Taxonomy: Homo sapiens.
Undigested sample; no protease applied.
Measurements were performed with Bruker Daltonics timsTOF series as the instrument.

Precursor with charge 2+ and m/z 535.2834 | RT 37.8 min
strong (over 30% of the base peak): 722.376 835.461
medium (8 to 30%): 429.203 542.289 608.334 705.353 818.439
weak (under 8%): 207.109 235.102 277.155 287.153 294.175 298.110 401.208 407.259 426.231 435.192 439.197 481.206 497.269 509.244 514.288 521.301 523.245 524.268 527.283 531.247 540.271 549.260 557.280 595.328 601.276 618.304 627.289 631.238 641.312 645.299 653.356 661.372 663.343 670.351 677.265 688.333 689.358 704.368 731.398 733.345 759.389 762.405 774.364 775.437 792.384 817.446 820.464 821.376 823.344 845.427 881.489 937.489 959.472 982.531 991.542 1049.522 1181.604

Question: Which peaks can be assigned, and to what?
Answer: 207.109 = a2, 235.102 = b2, 277.155 = y2-NH3, 294.175 = y2, 407.259 = y3, 429.203 = internal INSN, 521.301 = y4, 531.247 = b5-H2O, 549.260 = b5, 608.334 = y5, 645.299 = b6-H2O, 704.368 = y6-H2O, 705.353 = y6-NH3, 722.376 = y6, 817.446 = y7-H2O, 818.439 = y7-NH3, 835.461 = y7, 982.531 = y8

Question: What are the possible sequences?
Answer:
1) SFINSNLKF [almost certain]

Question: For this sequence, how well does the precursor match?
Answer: The mass error is -7.6 ppm, as the calculated m/z is 535.2875.

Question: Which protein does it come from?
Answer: Ubiquitin carboxyl-terminal hydrolase CYLD (CYLD, Q9NQC7), residues 737 to 745.

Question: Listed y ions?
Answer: y2, y3, y4, y5, y6, y7 and y8.